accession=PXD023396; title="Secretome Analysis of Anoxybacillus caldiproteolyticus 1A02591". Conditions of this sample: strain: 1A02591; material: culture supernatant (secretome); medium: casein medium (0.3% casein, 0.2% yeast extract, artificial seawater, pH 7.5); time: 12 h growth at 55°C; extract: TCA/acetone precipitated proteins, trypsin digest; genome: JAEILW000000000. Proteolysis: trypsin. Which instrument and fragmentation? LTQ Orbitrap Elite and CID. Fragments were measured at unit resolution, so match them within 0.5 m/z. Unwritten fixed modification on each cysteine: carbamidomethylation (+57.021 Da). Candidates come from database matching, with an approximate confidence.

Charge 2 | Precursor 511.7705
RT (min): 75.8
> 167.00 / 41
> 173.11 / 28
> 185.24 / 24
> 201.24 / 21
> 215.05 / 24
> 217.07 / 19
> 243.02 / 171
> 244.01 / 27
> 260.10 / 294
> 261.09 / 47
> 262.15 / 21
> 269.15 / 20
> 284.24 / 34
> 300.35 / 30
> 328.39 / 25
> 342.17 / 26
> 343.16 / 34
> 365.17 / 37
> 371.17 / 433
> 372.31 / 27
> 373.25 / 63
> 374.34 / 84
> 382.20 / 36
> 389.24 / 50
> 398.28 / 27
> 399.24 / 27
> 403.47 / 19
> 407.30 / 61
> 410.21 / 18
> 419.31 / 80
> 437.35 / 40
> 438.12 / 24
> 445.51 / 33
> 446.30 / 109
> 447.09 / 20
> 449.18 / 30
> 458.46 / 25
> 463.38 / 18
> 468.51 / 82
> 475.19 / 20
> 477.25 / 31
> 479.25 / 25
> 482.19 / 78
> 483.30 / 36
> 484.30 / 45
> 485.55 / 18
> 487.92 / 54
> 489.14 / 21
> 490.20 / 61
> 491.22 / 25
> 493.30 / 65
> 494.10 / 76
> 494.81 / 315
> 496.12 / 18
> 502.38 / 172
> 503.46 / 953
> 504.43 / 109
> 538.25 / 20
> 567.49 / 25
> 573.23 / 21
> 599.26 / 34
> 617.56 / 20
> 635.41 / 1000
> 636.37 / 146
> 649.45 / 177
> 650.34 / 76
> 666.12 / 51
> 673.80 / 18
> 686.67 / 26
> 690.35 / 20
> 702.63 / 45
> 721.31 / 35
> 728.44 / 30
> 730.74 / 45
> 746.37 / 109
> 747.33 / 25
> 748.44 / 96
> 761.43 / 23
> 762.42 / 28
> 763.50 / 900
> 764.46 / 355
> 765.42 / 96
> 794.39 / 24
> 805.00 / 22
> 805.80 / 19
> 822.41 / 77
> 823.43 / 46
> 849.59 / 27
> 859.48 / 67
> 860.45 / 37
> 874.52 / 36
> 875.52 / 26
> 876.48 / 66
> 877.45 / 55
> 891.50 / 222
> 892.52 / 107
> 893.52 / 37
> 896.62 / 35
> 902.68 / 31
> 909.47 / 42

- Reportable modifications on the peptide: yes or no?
  No, none.

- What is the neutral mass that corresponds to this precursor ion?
  By the relation M = (m/z − 1.00728) × 2, M is 1021.526 Da.

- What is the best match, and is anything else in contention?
  MQNFELLK (confidence 0.99)

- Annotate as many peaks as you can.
  763.50 y6; 764.46 y6+i; 260.10 b2 or y2; 891.50 y7; 649.45 y5; 502.38 y4; 446.30 y7^2; 746.37 b6-NH3; 892.52 y7+i; 374.34 b3; 859.48 b7-NH3; 876.48 b7; 860.45 b7-NH3+i; 874.52 y7-NH3; 747.33 b6-NH3+i